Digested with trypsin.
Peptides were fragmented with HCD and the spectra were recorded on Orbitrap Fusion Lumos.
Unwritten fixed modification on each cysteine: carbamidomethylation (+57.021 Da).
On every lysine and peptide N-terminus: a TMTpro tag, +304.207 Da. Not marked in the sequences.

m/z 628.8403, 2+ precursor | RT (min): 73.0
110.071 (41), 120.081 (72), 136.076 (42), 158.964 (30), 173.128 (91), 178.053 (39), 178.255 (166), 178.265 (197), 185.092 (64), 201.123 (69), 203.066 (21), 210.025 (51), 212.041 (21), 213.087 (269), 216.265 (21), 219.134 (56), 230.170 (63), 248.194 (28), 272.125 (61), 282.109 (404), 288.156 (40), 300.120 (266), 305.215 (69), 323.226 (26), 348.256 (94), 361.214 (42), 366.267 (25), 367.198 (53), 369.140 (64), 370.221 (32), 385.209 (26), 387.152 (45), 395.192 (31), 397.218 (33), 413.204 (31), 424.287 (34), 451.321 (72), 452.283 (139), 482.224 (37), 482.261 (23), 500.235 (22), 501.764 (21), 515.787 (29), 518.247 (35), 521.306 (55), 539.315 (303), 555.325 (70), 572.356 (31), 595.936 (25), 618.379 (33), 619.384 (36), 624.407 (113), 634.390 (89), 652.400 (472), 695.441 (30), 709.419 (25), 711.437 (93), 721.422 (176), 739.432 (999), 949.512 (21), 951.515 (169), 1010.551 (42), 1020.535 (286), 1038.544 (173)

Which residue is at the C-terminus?
That is serine (S).

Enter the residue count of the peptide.
Its length is 9 residues.

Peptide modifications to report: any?
Negative.

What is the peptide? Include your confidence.
FSISPDSLS - confident, 99%

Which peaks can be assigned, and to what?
{"120.081": "imm(F)", "185.092": "int SP", "201.123": "y2-H2O", "203.066": "int DS", "213.087": "int PD", "219.134": "y2", "282.109": "int SPD-H2O", "288.156": "y3-H2O", "300.120": "int SPD", "305.215": "whole tag", "385.209": "int SISP", "387.152": "int SPDS", "413.204": "int ISPD", "424.287": "a1", "452.283": "b1", "500.235": "y5-H2O", "518.247": "y5", "521.306": "b2-H2O", "539.315": "b2", "624.407": "a3", "634.390": "b3-H2O", "652.400": "b3", "711.437": "a4", "721.422": "b4-H2O", "739.432": "b4", "951.515": "b6", "1010.551": "a7", "1020.535": "b7-H2O", "1038.544": "b7"}

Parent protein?
ATP-sensitive inward rectifier potassium channel 11 (Kcnj11, Q61743), residues 382 to 390.

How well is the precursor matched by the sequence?
Theory gives m/z 628.8383; the error is then +3.2 ppm.

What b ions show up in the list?
b1, b2, b3, b4, b6 and b7.